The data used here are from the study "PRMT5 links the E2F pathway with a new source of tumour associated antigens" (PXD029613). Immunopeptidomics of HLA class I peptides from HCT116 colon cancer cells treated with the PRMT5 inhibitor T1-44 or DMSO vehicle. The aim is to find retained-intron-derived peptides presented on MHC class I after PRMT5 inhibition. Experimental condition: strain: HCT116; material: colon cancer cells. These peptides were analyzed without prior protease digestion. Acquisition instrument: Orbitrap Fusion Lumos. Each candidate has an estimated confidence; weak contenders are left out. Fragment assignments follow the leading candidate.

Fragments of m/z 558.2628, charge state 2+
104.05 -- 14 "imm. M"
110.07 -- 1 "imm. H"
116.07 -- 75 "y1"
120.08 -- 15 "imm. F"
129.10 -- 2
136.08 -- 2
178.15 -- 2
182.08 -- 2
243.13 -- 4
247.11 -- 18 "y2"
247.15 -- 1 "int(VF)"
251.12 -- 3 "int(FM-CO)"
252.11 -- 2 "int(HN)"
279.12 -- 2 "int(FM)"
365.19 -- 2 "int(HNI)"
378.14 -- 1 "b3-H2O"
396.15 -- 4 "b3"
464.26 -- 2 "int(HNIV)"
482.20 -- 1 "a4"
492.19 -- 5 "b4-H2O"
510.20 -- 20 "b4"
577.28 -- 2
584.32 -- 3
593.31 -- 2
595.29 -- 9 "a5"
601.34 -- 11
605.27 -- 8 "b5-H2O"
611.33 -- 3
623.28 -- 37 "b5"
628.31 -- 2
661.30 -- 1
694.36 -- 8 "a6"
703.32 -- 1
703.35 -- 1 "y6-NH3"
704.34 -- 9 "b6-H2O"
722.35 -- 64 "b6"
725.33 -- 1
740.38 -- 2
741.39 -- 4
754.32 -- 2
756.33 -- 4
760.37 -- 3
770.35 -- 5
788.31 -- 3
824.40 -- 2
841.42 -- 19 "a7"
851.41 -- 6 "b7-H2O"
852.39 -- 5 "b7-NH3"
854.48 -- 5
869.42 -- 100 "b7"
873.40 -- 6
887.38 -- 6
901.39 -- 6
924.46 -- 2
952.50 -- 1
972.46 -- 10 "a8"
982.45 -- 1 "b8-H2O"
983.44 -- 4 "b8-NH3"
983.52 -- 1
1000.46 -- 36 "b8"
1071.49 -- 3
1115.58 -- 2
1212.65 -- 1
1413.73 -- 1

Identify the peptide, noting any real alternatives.
1. EEHNIVFMP, probability 0.99

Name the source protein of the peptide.
Tuftelin-interacting protein 11 (TFIP11, Q9UBB9), residues 782 to 790.

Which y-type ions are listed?
y1 and y2.

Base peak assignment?
m/z 869.42 is b7: the first 7 residues (EEHNIVF), charge 1+.